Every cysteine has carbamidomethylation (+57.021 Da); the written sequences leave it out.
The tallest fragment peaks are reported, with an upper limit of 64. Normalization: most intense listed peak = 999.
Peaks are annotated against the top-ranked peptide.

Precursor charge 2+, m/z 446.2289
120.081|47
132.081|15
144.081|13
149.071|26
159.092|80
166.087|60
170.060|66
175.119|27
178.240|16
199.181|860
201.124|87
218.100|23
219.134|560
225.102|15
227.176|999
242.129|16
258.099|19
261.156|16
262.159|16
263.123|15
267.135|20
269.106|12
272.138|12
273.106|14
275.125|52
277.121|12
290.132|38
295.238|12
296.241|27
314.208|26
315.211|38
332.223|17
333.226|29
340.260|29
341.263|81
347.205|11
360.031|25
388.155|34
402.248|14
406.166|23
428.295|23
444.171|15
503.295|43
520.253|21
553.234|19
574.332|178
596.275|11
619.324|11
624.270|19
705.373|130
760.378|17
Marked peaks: {"y1": 175.119, "y3": 402.248, "y4": 503.295, "y5": 574.332, "y6": 705.373, "y2-NH3": 272.138, "a2": 290.132, "imm. W": 159.092}
Likeliest peptide: WMATLNR
Estimated confidence: 0.90
Formula: C39H62N12O10S
Monoisotopic mass: 890.4433 Da
Precursor mass error: -0.0 ppm
Measured neutral mass: 890.443 Da

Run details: Sample from Moorella thermoacetica ATCC 39073. The peptides result from digestion with trypsin. Run on Orbitrap Fusion Lumos, fragmented with HCD.